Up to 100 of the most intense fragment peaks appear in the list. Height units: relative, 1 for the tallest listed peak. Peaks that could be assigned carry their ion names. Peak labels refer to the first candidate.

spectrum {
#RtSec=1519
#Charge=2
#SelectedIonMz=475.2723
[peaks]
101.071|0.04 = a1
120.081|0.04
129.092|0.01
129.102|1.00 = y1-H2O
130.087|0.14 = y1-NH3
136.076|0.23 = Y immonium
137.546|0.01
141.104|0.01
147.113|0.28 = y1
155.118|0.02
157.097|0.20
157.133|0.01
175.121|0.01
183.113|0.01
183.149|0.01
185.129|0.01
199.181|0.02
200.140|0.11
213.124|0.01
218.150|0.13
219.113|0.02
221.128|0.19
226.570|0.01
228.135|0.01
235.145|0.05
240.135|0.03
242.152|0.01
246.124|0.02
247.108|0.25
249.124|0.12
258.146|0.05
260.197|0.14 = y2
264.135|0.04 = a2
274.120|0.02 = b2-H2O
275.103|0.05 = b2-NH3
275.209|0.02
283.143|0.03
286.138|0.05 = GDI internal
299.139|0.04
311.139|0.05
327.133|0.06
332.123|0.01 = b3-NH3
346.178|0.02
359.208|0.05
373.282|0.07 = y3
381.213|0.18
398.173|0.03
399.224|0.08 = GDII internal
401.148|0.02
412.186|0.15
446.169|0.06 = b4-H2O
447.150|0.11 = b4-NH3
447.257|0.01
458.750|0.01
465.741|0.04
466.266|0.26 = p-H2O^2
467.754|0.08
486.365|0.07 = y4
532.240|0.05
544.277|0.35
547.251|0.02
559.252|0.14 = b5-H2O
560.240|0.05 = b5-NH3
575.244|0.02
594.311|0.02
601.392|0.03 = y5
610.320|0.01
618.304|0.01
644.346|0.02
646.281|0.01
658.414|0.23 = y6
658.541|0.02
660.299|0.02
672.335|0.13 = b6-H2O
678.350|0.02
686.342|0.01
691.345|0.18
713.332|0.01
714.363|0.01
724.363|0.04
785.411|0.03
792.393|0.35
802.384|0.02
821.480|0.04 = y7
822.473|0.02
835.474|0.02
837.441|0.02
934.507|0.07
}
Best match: QYGDIIIK
Confidence: 99%
Next best: none close
PTMs: none
Calculated monoisotopic mass: 948.5280 Da
Explained intensity: 48%
Cleavages seen: 7 of 7
From protein: Transporter, hydrophobe/amphiphile efflux-1 (HAE1) family (Celly_2348, F0RGW3)
Residues: 243-250
Organism: Cellulophaga lytica
Residues the ladder does not order: none
Another precursor seems to contribute: GVTFYYAK (2+), giving 157.097 [b2]; 218.150 [y2]; 258.146 [b3]; 381.213 [y3]; 544.277 [y4]; 691.345 [y5]; 792.393 [y6]

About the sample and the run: The study covers Cellulophaga lytica and Pseudosulfitobacter pseudonitzschiae. The sample: material: cells from agar colonies; medium: RMAR agar (1.2% agar). Digestion was done with trypsin. Mass spectrometer: Orbitrap Exploris 480. Fragmentation method: HCD.